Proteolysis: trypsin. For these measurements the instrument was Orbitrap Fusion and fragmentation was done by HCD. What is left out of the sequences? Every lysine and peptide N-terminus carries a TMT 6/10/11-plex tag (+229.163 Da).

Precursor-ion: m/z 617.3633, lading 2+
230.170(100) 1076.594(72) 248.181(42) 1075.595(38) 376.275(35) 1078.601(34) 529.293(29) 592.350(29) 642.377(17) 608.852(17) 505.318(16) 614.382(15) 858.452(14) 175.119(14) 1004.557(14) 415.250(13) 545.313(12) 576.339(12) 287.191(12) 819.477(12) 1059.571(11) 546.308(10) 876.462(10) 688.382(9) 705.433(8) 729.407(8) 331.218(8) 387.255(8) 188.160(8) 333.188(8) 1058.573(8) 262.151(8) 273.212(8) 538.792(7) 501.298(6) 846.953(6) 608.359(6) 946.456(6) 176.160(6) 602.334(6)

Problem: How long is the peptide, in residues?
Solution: The peptide is 7 residues long.

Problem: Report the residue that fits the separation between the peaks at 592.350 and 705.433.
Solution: A difference of 113.083 is observed; it matches leucine or isoleucine (L/I), residue mass 113.084.

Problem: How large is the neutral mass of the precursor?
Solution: Applying (m/z − 1.00728) × 2 yields 1232.712 Da.

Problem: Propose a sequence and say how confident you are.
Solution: {"GQNISEK": 0.99}

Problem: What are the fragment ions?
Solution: 376.275 (y1), 505.318 (y2), 592.350 (y3), 705.433 (y4), 819.477 (y5), 287.191 (b1), 415.250 (b2), 529.293 (b3), 642.377 (b4), 729.407 (b5), 858.452 (b6), 387.255 (a2), 501.298 (a3), 614.382 (a4), 608.359 (prec-18^2), 608.852 (prec-17^2), 230.170 (cleaved tag)

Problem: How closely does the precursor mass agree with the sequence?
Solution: -0.8 ppm, based on a calculated m/z of 617.3638.

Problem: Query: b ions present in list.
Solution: b1, b2, b3, b4, b5 and b6.

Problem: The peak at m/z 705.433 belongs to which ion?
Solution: m/z: 705.433 | Ion: y4 | Description: the last 4 residues (ISEK), charge 1+